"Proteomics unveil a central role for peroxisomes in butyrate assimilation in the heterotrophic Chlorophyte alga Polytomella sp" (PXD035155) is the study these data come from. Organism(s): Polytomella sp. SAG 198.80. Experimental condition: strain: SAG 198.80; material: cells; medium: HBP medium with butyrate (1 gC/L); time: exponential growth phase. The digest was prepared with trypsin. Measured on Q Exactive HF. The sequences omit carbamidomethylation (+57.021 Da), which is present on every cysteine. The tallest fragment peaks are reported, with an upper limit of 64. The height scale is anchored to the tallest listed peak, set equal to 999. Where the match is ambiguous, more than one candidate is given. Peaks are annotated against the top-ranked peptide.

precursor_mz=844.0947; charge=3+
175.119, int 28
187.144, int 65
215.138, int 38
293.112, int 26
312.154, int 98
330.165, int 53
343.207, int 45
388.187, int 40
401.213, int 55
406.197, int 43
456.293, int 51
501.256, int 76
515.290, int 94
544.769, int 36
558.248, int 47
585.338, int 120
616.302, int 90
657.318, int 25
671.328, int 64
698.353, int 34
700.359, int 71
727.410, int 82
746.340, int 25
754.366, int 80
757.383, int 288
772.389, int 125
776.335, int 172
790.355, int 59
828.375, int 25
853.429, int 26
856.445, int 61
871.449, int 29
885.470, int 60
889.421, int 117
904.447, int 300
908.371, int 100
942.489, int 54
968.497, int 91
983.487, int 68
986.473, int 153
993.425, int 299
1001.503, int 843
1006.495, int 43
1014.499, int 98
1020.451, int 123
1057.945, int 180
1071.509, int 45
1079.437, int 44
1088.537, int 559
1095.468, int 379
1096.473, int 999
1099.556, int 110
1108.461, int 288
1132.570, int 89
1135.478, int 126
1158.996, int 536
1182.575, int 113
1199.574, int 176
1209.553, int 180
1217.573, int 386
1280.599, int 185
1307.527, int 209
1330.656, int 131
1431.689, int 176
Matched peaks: 1001.503 y(9)+, 1088.537 y(10)+, 1217.573 y(11)+, 904.447 y(8)+, 757.383 y(7)+, 1199.574 y(11)-H2O+, 1431.689 y(13)+, 986.473 b(10)+, 1330.656 y(12)+, 585.338 y(5)+, 1099.556 b(11)+, 312.154 b(3)-H2O+, 1014.499 y(19)-NH3++, 501.256 y(9)++, 700.359 y(6)+, 983.487 y(9)-H2O+, 187.144 internal TL-CO, 330.165 b(3)+, 456.293 y(4)+, 1071.509 y(10)-NH3+, 343.207 y(3)+, 215.138 internal TL, 544.769 y(10)++, 175.119 y(1)+, 657.318 y(12)-NH3++
Peptide candidates:
1. DTLVGADGKEITLESPFGDELPAR [99%]
PTMs: none
Formula: C110H176N28O40
Theoretical neutral mass: 2529.2599 Da
Explained intensity: 43%
Bonds covered: 14 of 23
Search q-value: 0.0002
Order not fixed by the main ion series: D1-L3, V4-E10, P22-A23